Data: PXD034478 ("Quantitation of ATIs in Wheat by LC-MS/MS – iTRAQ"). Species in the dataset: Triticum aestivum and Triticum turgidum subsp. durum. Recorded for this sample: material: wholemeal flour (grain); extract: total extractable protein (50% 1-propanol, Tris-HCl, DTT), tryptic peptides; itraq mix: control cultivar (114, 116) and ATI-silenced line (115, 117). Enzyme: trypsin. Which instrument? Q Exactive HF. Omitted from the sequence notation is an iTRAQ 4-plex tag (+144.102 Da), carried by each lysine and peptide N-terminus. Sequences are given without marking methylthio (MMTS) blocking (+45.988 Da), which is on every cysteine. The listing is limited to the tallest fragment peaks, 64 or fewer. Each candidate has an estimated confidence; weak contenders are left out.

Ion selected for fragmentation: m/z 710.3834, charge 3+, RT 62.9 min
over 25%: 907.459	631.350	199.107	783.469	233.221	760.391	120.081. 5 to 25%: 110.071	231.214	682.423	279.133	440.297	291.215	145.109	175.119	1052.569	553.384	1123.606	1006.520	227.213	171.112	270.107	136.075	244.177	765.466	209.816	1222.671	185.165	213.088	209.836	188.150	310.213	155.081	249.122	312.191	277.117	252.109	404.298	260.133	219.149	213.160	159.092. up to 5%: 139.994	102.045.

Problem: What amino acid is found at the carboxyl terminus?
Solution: It is arginine (R).

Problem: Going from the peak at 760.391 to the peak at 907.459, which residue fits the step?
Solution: Gap of 147.068 observed, consistent with residue mass 147.068 for phenylalanine (F).

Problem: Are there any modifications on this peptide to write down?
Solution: Modifications to report: none.

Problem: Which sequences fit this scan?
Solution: VPVLETPDGAVFESNAIAR
Conf.: confident
Lower-ranked matches: n/a

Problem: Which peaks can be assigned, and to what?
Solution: 907.459 is y8; 631.350 is y6; 199.107 is int(TP); 783.469 is b6; 760.391 is y7; 120.081 is immonium F; 682.423 is b5; 440.297 is b3; 145.109 is intact tag; 175.119 is y1; 1052.569 is b9; 553.384 is b4; 1123.606 is b10; 1006.520 is y9; 171.112 is int(AV); 270.107 is int(PDG); 244.177 is b1; 765.466 is b6-18; 1222.671 is b11; 185.165 is int(VL-28); 213.088 is int(PD); 310.213 is int(PVL); 249.122 is int(FE-28); 277.117 is int(FE); 213.160 is int(VL)

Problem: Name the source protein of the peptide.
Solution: Elongation factor 1-gamma (TRITD_7Bv1G149730, A0A9R1C2D2, Triticum turgidum), residues 54 to 72 (not unique: other genes encoding it, 4).